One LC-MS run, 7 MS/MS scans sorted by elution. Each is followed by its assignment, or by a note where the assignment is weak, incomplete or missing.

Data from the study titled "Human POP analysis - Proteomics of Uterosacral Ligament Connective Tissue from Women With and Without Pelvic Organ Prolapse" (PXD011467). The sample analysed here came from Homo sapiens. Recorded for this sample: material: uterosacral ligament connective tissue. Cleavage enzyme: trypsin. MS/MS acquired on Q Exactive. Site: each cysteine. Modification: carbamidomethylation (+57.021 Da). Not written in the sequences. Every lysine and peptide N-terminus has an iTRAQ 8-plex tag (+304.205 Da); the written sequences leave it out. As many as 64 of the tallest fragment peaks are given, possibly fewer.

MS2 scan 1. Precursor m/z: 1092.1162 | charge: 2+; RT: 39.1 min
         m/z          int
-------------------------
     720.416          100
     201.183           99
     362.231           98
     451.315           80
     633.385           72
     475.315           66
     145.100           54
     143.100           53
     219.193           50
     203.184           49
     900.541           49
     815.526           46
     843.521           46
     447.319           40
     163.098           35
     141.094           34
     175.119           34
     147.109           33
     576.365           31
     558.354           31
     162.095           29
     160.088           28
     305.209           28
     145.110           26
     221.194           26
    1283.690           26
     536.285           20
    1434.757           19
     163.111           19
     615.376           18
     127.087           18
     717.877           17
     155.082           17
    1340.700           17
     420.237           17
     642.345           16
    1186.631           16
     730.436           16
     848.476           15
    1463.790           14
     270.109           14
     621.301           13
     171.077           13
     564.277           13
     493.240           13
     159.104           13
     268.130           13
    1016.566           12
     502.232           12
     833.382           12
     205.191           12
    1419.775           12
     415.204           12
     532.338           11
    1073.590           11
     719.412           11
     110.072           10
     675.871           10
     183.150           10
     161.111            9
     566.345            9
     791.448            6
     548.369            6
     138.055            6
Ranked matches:
- GLTGPIGPP(+15.99)GPAGAPGDK: moderate, 75%
- something else: very low, 25%
Peak labels:
mz,ion
127.087,int GP-CO
155.082,int GP
171.077,int P(+15.99)G
268.130,int GPP(+15.99)
270.109,int PGD
305.209,cleaved tag
362.231,b1
447.319,a2
451.315,y1
475.315,b2
493.240,int PP(+15.99)GPAG
548.369,a3
558.354,b3-H2O
566.345,y2
576.365,b3
615.376,b4-H2O
633.385,b4
642.345,y11 2+
720.416,y4
730.436,b5
791.448,y5
815.526,a6
843.521,b6
848.476,y6
900.541,b7
1016.566,y8
1073.590,y9
1186.631,y10
1283.690,y11
1340.700,y12
1463.790,b14

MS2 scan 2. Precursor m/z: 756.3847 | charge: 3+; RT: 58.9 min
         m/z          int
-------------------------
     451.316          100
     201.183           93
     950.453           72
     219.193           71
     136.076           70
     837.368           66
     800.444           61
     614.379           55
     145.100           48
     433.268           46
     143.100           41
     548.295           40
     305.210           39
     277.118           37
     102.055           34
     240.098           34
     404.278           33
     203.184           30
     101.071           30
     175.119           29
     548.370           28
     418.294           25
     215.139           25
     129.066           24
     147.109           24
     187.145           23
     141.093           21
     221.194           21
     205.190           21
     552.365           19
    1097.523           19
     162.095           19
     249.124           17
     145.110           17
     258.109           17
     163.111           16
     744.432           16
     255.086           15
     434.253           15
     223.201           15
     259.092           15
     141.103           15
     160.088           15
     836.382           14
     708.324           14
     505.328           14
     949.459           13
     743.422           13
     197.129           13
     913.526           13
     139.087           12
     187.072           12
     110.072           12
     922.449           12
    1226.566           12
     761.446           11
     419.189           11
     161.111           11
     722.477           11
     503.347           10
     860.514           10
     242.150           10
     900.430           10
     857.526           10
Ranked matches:
- QN(+0.98)CELFEQLGEYK: low, 60%
- Q(+0.98)NCELFEQLGEYK: low, 40%
Same sequence; the site is what is uncertain.
Peak labels for the first candidate:
mz,ion
101.071,imm. Q
102.055,imm. E
136.076,imm. Y
305.210,cleaved tag
433.268,b1
451.316,y1
548.295,b2
614.379,y2
708.324,b3
743.422,y3
800.444,y4
837.368,b4
913.526,y5
950.453,b5
1097.523,b6
1226.566,b7

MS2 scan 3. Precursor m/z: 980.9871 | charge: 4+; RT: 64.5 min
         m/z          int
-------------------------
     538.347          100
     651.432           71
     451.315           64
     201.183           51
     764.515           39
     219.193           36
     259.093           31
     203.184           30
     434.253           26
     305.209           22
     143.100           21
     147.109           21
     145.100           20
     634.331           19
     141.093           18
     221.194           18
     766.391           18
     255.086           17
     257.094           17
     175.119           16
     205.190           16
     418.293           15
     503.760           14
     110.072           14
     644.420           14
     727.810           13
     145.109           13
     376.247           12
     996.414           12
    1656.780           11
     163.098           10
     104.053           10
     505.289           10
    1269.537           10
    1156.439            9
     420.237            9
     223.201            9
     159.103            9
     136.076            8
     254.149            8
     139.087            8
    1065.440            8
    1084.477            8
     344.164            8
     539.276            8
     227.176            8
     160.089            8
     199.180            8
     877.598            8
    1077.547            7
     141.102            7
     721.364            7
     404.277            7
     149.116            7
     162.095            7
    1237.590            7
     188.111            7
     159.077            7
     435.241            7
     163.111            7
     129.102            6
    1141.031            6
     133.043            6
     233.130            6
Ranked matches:
- EAESCDCLQGFQLTHSLGGGTGSGMGTLLISK selected as M+1: low, 45%
- EAESCDCLQGFQLTHSLGGGTGSGMGTLLLSK selected as M+1: low, 45%
Leucine and isoleucine cannot be told apart here.
Peak labels for the first candidate:
mz,ion
104.053,imm. M
110.072,imm. H
133.043,imm. C(cam)
305.209,cleaved tag
434.253,b1
451.315,y1
505.289,b2
538.347,y2
634.331,b3
651.432,y3
721.364,b4
764.515,y4
877.598,y5
996.414,b6
1084.477,b16 2+
1141.031,b17 2+
1156.439,b7
1269.537,b8

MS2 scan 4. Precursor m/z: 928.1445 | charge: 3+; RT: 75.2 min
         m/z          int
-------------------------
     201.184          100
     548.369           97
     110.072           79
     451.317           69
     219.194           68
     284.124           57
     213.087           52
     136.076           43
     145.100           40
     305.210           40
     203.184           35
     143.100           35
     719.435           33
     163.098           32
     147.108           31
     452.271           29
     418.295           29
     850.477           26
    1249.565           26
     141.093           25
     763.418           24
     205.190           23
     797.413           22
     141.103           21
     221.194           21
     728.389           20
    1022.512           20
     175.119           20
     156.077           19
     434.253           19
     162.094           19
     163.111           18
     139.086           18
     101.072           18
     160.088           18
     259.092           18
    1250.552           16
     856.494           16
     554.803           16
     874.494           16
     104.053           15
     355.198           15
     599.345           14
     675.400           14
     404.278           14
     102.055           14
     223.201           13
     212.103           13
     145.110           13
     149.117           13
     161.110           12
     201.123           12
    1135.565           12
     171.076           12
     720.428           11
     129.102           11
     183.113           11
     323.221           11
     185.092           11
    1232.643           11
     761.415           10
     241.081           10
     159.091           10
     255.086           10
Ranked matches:
- TDLEMQIESLNEELAYM(+15.99)K selected as M+1: very low, 25%
- something else: moderate, 75%
Peak labels:
mz,ion
101.072,imm. Q
102.055,imm. E
104.053,imm. M
136.076,imm. Y
305.210,cleaved tag
451.317,y1
761.415,y3
763.418,b4
1022.512,b6

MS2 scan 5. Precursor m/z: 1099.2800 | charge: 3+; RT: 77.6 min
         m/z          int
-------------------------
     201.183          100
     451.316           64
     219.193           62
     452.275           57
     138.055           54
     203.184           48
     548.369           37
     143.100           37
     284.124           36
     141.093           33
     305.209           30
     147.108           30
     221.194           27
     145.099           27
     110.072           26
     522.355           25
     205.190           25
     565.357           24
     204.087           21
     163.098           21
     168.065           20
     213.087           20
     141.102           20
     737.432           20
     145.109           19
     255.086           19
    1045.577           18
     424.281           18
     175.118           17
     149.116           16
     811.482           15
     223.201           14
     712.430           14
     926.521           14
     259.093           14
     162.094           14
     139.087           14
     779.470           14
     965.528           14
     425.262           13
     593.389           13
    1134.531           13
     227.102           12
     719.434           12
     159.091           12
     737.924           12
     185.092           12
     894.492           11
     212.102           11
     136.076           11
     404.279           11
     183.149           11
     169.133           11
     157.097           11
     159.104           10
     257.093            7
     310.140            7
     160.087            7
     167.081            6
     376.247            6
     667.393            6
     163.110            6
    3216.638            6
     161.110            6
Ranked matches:
- FLFVDKN(+0.98)FINSPVAQADWAAK selected as M+1: moderate, 70%
- FLFVDKNFIN(+0.98)SPVAQADWAAK selected as M+1: very low, 10%
- something else: very low, 20%
Peak labels for the first candidate:
mz,ion
159.091,imm. W
305.209,cleaved tag
424.281,a1
451.316,y1
452.275,b1
522.355,y2
565.357,b2
593.389,y3
712.430,b3
737.432,b7 2+
779.470,y4
894.492,y5
926.521,b5
965.528,y6

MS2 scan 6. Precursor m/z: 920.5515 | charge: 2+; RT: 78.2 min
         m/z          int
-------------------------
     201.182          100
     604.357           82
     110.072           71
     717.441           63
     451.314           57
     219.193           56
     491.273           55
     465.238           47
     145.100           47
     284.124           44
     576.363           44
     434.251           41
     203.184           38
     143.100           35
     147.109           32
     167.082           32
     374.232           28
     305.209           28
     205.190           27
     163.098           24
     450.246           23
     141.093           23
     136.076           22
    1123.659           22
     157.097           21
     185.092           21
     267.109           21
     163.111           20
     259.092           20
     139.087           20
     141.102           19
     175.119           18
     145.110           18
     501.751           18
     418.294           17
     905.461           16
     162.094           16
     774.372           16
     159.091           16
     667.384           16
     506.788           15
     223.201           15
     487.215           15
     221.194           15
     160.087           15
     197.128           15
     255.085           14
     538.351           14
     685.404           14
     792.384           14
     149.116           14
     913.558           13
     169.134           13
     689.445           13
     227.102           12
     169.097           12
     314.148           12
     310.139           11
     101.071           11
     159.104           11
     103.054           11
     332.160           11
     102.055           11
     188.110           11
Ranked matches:
- Q(+0.98)GLLPVLESFK: very high, 99%
Peak labels:
mz,ion
102.055,imm. E
305.209,cleaved tag
434.251,b1
451.314,y1
491.273,b2
576.363,a3
604.357,b3
689.445,a4
717.441,b4
913.558,b6
1123.659,y7

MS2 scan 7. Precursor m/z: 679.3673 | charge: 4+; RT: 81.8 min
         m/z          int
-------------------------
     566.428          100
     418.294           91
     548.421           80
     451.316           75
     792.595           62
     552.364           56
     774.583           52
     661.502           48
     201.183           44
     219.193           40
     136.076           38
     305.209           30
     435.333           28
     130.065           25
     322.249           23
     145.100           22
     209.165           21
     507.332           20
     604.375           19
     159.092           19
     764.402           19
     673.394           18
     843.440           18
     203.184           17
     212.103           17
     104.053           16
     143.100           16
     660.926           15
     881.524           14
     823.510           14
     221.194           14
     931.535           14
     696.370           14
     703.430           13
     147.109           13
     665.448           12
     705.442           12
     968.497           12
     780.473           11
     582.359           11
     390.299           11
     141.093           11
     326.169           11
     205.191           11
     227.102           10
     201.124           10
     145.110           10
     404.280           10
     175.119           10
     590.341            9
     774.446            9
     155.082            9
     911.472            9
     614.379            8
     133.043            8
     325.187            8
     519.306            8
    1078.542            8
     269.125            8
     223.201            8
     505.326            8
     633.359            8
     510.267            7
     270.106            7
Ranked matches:
- IWCFGPDGTGPNILTDITK selected as M+1: high, 95%
Peak labels:
mz,ion
133.043,imm. C(cam)
159.092,imm. W
269.125,int GPN
270.106,int GPD
305.209,cleaved tag
325.187,int PNI
390.299,a1
418.294,b1
451.316,y1
552.364,y2
604.375,b2
665.448,y3
764.402,b3
780.473,y4
881.524,y5
911.472,b4
968.497,b5